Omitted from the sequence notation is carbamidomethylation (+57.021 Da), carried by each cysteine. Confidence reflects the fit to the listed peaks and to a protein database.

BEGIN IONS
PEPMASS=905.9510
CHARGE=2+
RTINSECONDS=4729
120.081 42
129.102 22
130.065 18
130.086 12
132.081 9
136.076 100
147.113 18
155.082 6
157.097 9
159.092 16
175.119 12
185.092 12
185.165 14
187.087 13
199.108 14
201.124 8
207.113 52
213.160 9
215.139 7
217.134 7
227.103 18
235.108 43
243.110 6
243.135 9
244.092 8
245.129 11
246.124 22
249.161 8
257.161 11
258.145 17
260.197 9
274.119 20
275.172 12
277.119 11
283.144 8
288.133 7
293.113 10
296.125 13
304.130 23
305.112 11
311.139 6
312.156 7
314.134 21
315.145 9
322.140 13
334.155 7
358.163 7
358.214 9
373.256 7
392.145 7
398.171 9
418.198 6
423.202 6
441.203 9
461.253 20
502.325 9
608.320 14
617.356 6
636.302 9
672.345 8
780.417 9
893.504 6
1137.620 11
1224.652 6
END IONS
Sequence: SWSPESPFLYDLEIK (confidence 0.99)
Mods: none; Calculated mass: 1809.8825 Da; Bonds covered: 9 of 14; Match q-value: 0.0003; Source protein: Glycosyl hydrolase, family 2 (TDE_1730, Q73LY2); Residues: 257-271; Species: Treponema denticola; Measured neutral mass: 1809.887 Da; Order not shown by the fragments: S1-W2, S3-E5, P7-F8, L12-E13
Marked peaks:
ion	m/z
imm. Y	136.076
imm. F	120.081
a(2)	246.124
y(1)-18	129.102
internal SPE	314.134
b(2)	274.119
y(1)	147.113
imm. W	159.092
internal SPE-18	296.125
y(1)-17	130.086
y(9)	1137.620
y(6)	780.417
y(2)	260.197
y(4)	502.325
internal PFLYD	636.302
internal PFL	358.214
internal DLE	358.163
y(10)	1224.652
y(5)	617.356
y(7)	893.504

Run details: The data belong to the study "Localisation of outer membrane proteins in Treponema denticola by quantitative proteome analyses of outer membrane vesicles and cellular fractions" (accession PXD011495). The sample is from Treponema denticola ATCC 35405. Proteins were proteolysed with trypsin. For these measurements the instrument was Q Exactive and fragmentation was done by HCD.